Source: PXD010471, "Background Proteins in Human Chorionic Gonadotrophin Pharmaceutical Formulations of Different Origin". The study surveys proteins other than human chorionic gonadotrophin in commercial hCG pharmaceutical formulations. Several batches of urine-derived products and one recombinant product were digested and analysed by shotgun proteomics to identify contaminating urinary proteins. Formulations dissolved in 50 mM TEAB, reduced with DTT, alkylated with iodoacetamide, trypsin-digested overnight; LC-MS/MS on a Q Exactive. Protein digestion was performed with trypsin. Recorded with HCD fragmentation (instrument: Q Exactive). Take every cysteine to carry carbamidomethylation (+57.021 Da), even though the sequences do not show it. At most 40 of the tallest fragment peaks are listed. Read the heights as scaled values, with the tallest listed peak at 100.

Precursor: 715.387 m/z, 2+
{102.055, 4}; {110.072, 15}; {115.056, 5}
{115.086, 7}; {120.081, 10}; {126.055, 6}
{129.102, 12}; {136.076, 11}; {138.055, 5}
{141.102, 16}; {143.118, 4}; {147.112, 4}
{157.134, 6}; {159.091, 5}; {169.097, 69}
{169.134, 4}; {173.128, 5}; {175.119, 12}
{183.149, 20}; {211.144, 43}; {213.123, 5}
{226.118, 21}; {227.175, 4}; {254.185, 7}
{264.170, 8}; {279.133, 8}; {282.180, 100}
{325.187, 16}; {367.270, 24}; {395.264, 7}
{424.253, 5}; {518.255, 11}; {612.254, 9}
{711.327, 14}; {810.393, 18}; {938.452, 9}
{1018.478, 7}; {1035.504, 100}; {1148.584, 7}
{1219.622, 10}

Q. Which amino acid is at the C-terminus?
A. It is arginine (R).

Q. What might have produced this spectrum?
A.
- LPALPQVVCNYR (confidence 0.99)

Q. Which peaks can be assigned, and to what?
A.
* 1035.504 = y8
* 282.180 = b3
* 169.097 = internal PA
* 211.144 = b2
* 367.270 = a4
* 226.118 = internal PQ
* 183.149 = a2
* 810.393 = y6
* 141.102 = internal PA-28
* 325.187 = internal PQV
* 711.327 = y5
* 175.119 = y1
* 136.076 = imm. Y
* 518.255 = y8^2+
* 1219.622 = y10
* 938.452 = y7
* 612.254 = y4
* 264.170 = b3-18
* 395.264 = b4
* 254.185 = a3
* 1018.478 = y8-17
* 1148.584 = y9
* 424.253 = internal PQVV

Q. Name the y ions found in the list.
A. y1, y4, y5, y6, y7, y8, y9 and y10.

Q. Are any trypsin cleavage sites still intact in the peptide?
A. Count: 0.

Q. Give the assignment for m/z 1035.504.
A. The peak at m/z 1035.504 is y8: the last 8 residues (PQVVCNYR), charge 1+.